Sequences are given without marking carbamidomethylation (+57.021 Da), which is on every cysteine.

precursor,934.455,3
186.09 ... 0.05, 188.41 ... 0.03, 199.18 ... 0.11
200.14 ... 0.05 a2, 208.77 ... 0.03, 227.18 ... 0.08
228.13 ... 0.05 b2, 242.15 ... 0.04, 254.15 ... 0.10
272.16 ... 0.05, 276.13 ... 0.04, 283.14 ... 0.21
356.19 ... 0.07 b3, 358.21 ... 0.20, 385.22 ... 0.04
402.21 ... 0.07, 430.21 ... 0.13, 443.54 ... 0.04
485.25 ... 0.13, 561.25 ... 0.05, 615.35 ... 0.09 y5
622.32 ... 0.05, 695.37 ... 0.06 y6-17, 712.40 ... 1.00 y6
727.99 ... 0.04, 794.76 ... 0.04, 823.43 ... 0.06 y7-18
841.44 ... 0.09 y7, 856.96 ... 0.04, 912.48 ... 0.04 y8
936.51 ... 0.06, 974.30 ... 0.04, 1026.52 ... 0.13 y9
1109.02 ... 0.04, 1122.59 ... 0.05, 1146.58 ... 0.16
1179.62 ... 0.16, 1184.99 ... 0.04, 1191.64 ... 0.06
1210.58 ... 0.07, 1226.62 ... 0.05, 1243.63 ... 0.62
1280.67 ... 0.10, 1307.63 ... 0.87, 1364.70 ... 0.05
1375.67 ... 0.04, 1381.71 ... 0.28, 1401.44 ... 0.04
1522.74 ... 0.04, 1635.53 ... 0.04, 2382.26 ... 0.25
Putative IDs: {"NLQISDFSLGDIDDLENAEPPLTER": "90%"}
Formula: C120H189N31O46
Theoretical neutral mass: 2800.3403 Da
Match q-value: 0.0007
Protein's organism: Saccharomyces cerevisiae
Order taken from the database: N1-L2, I4-E16, P21-R25

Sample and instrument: Sample source (organism): Saccharomyces cerevisiae. Recorded for this sample: material: affinity pull-down eluate. Proteins were proteolysed with trypsin. The instrument in this experiment was Orbitrap Fusion Lumos. The peak lists were processed by MaxQuant, which moves fragments of known charge to their 1+ m/z.